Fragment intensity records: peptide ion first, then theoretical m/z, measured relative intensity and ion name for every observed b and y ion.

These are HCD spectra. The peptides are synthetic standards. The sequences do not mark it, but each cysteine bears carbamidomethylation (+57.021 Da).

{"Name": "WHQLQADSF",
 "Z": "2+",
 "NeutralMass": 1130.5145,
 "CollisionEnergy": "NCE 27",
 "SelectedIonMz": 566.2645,
 "mz": [166.086, 253.118, 324.146, 347.177, 368.145, 382.696, 440.209, 452.204, 483.725, 565.288, 567.241, 693.347, 764.384, 879.411, 966.443],
 "ab": [1.00, 1.00, 0.31, 0.12, 0.07, 0.05, 0.12, 0.34, 0.25, 0.32, 0.05, 0.65, 0.38, 0.60, 0.45],
 "label": ["y1", "y2", "b2", "b5++", "y3", "b6++", "b7++", "b3", "b8++", "b4", "y5", "b5", "b6", "b7", "b8"]}

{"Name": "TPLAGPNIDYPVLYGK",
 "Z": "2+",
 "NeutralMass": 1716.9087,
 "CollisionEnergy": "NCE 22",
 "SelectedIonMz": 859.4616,
 "mz": [147.113, 199.108, 204.134, 312.192, 367.198, 383.229, 440.250, 480.282, 537.303, 639.840, 651.346, 668.351, 676.403, 703.869, 760.411, 764.430, 808.938, 839.466, 879.457, 954.493, 1042.520, 1067.577, 1181.620, 1238.642, 1278.673, 1335.694, 1351.726, 1406.731, 1514.789, 1519.816, 1571.810],
 "ab": [0.04, 0.13, 0.45, 0.44, 0.47, 0.84, 0.48, 0.24, 0.02, 0.13, 0.07, 0.16, 0.41, 0.15, 0.46, 0.18, 0.43, 0.37, 0.27, 0.32, 0.22, 0.08, 0.03, 0.18, 0.67, 1.00, 0.21, 0.39, 0.20, 0.09, 0.02],
 "label": ["y1", "b2", "y2", "b3", "y3", "b4", "b5", "y4", "b6", "y11++", "b7", "y12++", "y6", "y13++", "y14++", "b8", "y15++", "y7", "b9", "y8", "b10", "y9", "y10", "b12", "y11", "y12", "b13", "y13", "b14", "y14", "b15"]}

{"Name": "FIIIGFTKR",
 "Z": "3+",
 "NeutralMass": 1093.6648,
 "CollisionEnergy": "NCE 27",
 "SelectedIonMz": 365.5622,
 "mz": [175.119, 261.160, 276.169, 303.214, 304.679, 361.221, 404.262, 417.763, 474.305, 551.330, 608.352, 721.436, 834.520],
 "ab": [0.08, 0.06, 0.02, 0.02, 0.12, 0.26, 0.08, 0.14, 0.03, 0.07, 1.00, 0.38, 0.02],
 "label": ["y1", "b2", "y4++", "y2", "y5++", "y6++", "y3", "y7++", "y8++", "y4", "y5", "y6", "y7"]}

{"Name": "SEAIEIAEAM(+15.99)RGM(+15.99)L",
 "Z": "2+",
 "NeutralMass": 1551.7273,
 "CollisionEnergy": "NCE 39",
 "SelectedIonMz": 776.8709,
 "mz": [132.102, 217.082, 279.137, 288.119, 336.159, 401.203, 492.260, 530.246, 639.295, 710.332, 839.375, 910.412, 1023.496, 1152.539],
 "ab": [0.01, 1.00, 0.01, 0.91, 0.01, 0.09, 0.04, 0.06, 0.02, 0.05, 0.04, 0.09, 0.03, 0.03],
 "label": ["y1", "b2", "y2", "b3", "y3", "b4", "y4", "b5", "y5", "y6", "y7", "y8", "y9", "y10"]}

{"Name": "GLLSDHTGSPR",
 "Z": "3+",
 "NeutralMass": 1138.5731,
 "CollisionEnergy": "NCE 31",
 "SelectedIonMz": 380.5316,
 "mz": [171.113, 175.119, 272.172, 327.670, 359.204, 385.183, 416.225, 428.699, 485.241, 517.273, 654.332, 769.359, 856.391],
 "ab": [0.24, 0.10, 0.10, 0.44, 0.04, 0.18, 0.59, 0.48, 0.34, 1.00, 0.25, 0.15, 0.14],
 "label": ["b2", "y1", "y2", "y6++", "y3", "y7++", "y4", "y8++", "y9++", "y5", "y6", "y7", "y8"]}